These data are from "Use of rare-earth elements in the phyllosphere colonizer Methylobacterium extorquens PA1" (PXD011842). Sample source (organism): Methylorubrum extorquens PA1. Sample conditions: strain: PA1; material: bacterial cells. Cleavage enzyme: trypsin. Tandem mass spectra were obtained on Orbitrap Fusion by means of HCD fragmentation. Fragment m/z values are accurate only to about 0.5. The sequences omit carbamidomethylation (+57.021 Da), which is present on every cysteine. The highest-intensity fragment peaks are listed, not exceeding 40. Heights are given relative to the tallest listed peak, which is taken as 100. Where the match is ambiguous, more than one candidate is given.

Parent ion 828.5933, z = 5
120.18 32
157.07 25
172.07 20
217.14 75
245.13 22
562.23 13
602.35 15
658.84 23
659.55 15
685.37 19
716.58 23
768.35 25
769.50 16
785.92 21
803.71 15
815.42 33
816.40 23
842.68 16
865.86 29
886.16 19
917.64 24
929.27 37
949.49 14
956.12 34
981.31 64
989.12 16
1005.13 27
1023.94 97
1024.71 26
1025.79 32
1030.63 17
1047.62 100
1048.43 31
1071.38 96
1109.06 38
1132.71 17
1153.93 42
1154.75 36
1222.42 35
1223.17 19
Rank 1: MLGGAEDAALAAGAGVELVHCYSLVHDDLPAMDDDDLRR [90%]
Modified residues: only the fixed ones
Formula: C174H276N50O61S3
Theoretical neutral mass: 4137.9194 Da
Precursor mass error: +2.6 ppm
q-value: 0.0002
Measured neutral mass: 4137.930 Da
Stretches of unproven order: M1-L2, G3-L10, G13-V19, C21-D27, P30-R39
Ions assigned: 1071.38 b12 | 217.14 a2 | 1153.93 y19^2+ | 929.27 b10 | 1222.42 y20^2+ | 815.42 y20^3+ | 157.07 y1-18 | 917.64 b20^2+ | 658.84 y11^2+ | 716.58 y12^2+ | 245.13 b2 | 602.35 y10^2+